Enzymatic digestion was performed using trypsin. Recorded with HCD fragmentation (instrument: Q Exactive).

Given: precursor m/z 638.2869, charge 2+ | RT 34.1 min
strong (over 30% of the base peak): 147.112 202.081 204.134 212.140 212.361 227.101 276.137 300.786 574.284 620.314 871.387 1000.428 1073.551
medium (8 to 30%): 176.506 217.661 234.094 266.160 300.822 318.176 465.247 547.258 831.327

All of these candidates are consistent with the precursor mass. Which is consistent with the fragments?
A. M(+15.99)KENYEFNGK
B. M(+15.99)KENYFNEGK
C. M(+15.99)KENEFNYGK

M(+15.99)KENYEFNGK, candidate A. Matched b and y ions stand at 7 for A, 5 for B and 5 for C.

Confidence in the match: 99%
Peak labels:
* 147.112 = y1
* 204.134 = y2
* 212.140 = b2-CH4SO
* 276.137 = b2
* 318.176 = y3
* 465.247 = y4
* 871.387 = y7
* 1000.428 = y8